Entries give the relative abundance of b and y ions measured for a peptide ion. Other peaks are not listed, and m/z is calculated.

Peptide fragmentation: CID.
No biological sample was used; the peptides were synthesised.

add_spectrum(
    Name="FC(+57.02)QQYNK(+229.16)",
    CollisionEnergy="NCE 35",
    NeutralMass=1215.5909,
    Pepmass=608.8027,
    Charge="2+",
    mass=np.array([308.106, 376.276, 391.224, 436.165, 455.253, 490.319, 535.269, 564.224, 653.382, 727.287, 781.441, 841.330, 909.499]),
    ab=np.array([33, 45, 1, 16, 24, 100, 17, 49, 70, 43, 46, 15, 38]),
    assignment=["b2", "y1", "y4++", "b3", "y5++", "y2", "y6++", "b4", "y3", "b5", "y4", "b6", "y5"]
)

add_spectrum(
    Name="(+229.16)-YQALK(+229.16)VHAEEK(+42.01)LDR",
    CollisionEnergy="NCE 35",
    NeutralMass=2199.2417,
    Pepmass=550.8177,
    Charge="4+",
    mass=np.array([175.119, 287.171, 290.146, 351.693, 393.234, 403.230, 416.214, 433.604, 451.733, 457.283, 499.286, 500.298, 520.262, 521.292, 531.839, 536.981, 543.312, 569.796, 573.336, 581.373, 592.329, 600.014, 603.346, 637.708, 649.903, 676.051, 685.421, 702.378, 705.413, 748.425, 749.943, 814.464, 831.421, 902.458, 904.515, 1039.517]),
    ab=np.array([11, 2, 6, 3, 2, 7, 1, 48, 7, 35, 5, 29, 13, 12, 68, 4, 8, 4, 8, 100, 7, 23, 10, 6, 28, 43, 4, 19, 1, 5, 10, 3, 20, 27, 5, 1]),
    assignment=["y1", "y4++", "y2", "y5++", "b1", "y3", "y6++", "b7+++", "y7++", "b8+++", "y10+++", "b9+++", "y8++", "b2", "b5++", "y11+++", "b10+++", "y9++", "y4", "b6++", "b3", "b11+++", "y13+++", "b12+++", "b7++", "b13+++", "b8++", "y5", "b4", "y10++", "b9++", "b10++", "y6", "y7", "y13++", "y8"]
)

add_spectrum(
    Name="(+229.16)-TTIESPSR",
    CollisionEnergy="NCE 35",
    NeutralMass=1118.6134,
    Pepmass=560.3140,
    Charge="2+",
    mass=np.array([175.119, 262.151, 288.143, 331.218, 359.204, 432.266, 446.236, 545.350, 575.278, 674.392, 688.362, 761.424, 789.410, 945.509]),
    ab=np.array([8, 1, 1, 11, 7, 9, 94, 35, 6, 100, 7, 35, 20, 17]),
    assignment=["y1", "y2", "y5++", "b1", "y3", "b2", "y4", "b3", "y5", "b4", "y6", "b5", "y7", "b7"]
)